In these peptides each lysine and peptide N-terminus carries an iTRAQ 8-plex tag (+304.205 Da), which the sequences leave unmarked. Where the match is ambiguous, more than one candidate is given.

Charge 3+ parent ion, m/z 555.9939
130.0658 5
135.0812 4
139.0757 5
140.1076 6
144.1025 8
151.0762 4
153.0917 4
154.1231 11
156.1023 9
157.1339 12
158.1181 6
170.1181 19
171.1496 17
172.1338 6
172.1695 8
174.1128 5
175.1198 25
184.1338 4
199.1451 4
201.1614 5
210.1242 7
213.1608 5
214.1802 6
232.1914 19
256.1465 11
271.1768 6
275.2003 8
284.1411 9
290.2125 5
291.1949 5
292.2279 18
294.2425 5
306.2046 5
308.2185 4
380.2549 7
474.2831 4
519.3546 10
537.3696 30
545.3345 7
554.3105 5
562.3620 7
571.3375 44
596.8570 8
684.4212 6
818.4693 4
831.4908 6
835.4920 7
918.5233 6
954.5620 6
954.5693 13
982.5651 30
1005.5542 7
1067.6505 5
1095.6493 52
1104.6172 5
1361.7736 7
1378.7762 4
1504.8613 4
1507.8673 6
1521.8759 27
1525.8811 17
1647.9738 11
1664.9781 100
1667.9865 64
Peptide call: TRVSSFLPWIR
Match confidence: high, 99%
Modifications: only the fixed ones
Elemental formula: C71[13C]7H124N21[15N]O18
Monoisotopic mass: 1664.9669 Da
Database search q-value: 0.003
Taxon: Homo sapiens
Neutral mass: 1664.960 Da
Fragment ions: 1095.6493: b7, 571.3375: y4, 982.5651: b6, 175.1198: y1, 954.5693: a6, 596.8570: b8(2+), 835.4920: b5, 545.3345: b2-NH3, 1005.5542: y8, 562.3620: b2, 684.4212: y5, 831.4908: y6, 271.1768: y2-NH3, 918.5233: y7, 1067.6505: a7, 1104.6172: y9, 554.3105: y4-NH3, 1378.7762: b9, 474.2831: y3, 818.4693: b5-NH3

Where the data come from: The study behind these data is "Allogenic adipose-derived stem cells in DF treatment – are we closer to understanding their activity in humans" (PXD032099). Species: Homo sapiens. The protease used was trypsin. Data were collected on Q Exactive. The software merged each recognised isotope cluster into one peak at charge 1.